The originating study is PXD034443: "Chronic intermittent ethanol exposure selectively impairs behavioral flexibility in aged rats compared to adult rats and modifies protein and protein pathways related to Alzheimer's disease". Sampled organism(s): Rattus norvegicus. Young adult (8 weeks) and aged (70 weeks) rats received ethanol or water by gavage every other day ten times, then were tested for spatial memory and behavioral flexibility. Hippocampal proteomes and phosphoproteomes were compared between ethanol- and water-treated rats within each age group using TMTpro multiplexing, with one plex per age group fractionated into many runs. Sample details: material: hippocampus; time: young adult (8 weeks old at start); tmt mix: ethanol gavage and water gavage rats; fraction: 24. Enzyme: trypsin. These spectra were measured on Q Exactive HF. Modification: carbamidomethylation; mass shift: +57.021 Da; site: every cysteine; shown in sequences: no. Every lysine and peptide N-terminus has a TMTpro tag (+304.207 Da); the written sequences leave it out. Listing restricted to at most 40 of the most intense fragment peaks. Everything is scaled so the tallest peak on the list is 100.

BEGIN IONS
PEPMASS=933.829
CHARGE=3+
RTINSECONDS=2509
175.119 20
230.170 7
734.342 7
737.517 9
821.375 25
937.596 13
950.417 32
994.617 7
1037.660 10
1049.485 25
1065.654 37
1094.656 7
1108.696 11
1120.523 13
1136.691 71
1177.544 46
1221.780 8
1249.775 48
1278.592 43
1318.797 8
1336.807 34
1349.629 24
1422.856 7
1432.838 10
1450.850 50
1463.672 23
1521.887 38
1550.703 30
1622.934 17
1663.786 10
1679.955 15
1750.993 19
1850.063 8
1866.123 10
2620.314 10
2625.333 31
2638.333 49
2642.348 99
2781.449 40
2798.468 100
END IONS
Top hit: KAEGAALSNATGAVESTSQAGDR
Estimated probability: 99%
Modifications: only the fixed ones; Elemental formula: C103[13C]14H197N31[15N]4O43; Monoisotopic mass: 2798.4656 Da; Intensity explained: 67%; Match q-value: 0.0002; From protein: Protein kinase C and casein kinase substrate in neurons protein 1 (Pacsin1, Q9Z0W5); Precursor neutral mass: 2798.465 Da; Residues the ladder does not order: A2-E3, T17-D22
Peak labels:
  175.119 y1
  734.342 y7
  821.375 y8
  950.417 y9
  1049.485 y10
  1120.523 y11
  1177.544 y12
  1278.592 y13
  1349.629 y14
  1463.672 y15
  1550.703 y16
  1663.786 y17
  737.517 b1
  937.596 b3
  994.617 b4
  1065.654 b5
  1136.691 b6
  1249.775 b7
  1336.807 b8
  1450.850 b9
  1521.887 b10
  1622.934 b11
  1679.955 b12
  1750.993 b13
  1850.063 b14
  1318.797 b8-18
  1432.838 b9-18
  1037.660 a5
  1108.696 a6
  1221.780 a7
  1422.856 a9